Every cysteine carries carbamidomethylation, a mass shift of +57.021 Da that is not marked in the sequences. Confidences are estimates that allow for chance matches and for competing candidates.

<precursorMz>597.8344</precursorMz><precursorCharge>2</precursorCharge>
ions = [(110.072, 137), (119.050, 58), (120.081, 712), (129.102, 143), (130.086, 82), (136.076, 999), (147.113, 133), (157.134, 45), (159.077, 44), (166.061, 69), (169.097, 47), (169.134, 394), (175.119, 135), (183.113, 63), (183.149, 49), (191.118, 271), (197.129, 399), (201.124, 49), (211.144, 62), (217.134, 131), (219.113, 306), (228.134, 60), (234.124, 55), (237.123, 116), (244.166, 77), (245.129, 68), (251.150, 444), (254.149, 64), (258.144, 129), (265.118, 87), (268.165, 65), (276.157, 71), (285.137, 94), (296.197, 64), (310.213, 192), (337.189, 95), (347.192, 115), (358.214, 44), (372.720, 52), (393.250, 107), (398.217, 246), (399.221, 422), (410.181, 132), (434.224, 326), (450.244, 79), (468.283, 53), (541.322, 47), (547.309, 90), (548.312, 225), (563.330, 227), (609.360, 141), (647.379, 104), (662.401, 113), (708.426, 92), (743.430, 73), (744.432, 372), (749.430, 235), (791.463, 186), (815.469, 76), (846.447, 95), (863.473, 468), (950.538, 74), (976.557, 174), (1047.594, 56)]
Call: FAINSVLFQR
Chance of being right: 0.99
Modifications: none; Formula: C56H87N15O14; Monoisotopic mass: 1193.6557 Da; Precursor error: -1.2 ppm; Share of listed intensity explained: 28%; Backbone bonds with an ion: 8 of 9; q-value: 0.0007; Order not shown by the fragments: F8-Q9
Peak labels:
120.081,immonium F
863.473,y7
219.113,b2
191.118,a2
749.430,y6
563.330,y4
976.557,y8
175.119,y1
662.401,y5
846.447,y7-NH3
450.244,y3
1047.594,y9

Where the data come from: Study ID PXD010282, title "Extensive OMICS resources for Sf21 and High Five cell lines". The study's record names Spodoptera frugiperda and Trichoplusia ni. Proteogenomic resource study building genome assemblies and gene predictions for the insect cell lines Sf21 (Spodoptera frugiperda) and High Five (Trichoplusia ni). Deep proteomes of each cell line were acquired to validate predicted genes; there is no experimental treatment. Sample conditions: strain: Sf21; material: cells; extract: tryptic peptides, high pH reversed-phase prefractionated; method: MaxQuant Andromeda peak list, HCD FTMS. The peptides come from proteins digested with trypsin. These are deconvoluted peaks, so an ion of higher charge, the precursor included, can appear at its 1+ m/z.